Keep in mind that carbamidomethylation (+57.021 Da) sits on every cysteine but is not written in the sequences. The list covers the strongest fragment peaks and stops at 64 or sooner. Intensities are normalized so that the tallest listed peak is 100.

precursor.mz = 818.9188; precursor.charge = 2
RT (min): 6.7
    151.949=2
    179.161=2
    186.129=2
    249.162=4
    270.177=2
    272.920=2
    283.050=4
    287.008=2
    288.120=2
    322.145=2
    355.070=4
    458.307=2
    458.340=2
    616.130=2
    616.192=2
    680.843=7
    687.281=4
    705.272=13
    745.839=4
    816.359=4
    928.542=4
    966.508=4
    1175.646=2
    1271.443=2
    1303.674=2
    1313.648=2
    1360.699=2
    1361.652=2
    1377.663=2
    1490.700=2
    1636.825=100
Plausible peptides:
  YIGETGKNQQGSNIK (fairly high)
Modifications: none
Measured neutral mass: 1635.823 Da
Peak labels:
    151.949=2 ?
    179.161=2 ?
    186.129=2 ?
    249.162=4 a2
    270.177=2 ?
    272.920=2 ?
    283.050=4 ?
    287.008=2 ?
    288.120=2 ?
    322.145=2 ?
    355.070=4 ?
    458.307=2 ?
    458.340=2 ?
    616.130=2 ?
    616.192=2 ?
    680.843=7 y13++
    687.281=4 ?
    705.272=13 ?
    745.839=4 ?
    816.359=4 ?
    928.542=4 ?
    966.508=4 ?
    1175.646=2 ?
    1271.443=2 ?
    1303.674=2 y12
    1313.648=2 ?
    1360.699=2 y13
    1361.652=2 ?
    1377.663=2 b13
    1490.700=2 b14
    1636.825=100 ?

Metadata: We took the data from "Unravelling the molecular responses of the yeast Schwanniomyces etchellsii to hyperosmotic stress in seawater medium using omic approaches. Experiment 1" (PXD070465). The proteins underwent trypsin digestion. Mass spectrometer used: TripleTOF 6600+.